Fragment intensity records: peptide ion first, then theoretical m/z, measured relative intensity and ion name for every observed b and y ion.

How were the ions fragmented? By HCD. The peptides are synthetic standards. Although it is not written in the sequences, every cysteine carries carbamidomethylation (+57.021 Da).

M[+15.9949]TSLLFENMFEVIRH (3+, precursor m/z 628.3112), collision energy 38
156.077 79 y1
249.090 62 b2
262.669 6 y4++
312.178 30 y2
336.122 6 b3
400.724 4 y6++
425.262 41 y3
449.206 12 b4
524.330 60 y4
562.291 13 b5
587.787 5 y9++
653.373 100 y5
661.322 12 y10++
709.359 7 b6
717.864 4 y11++
774.406 7 y12++
800.441 95 y6
931.482 30 y7
1045.525 33 y8
1174.567 26 y9
1321.636 17 y10

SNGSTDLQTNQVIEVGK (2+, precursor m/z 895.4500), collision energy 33
147.113 11 y1
202.082 32 b2
204.134 100 y2
259.104 30 b3
303.203 61 y3
346.136 8 b4
432.245 80 y4
545.329 63 y5
562.210 12 b6
644.398 25 y6
675.294 8 b7
772.456 12 y7
803.353 6 b8
886.499 28 y8
904.401 4 b9
987.547 65 y9
1115.605 42 y10
1146.502 5 b11
1228.690 19 y11
1245.571 3 b12
1343.717 18 y12
1444.764 10 y13
1531.796 2 y14
1588.818 2 y15

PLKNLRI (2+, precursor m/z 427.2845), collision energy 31
132.102 1 y1
211.144 12 b2
288.203 2 y2
322.216 9 y5++
361.737 3 b6++
378.758 6 y6++
401.287 5 y3
453.282 2 b4
515.330 34 y4
643.425 100 y5
756.509 57 y6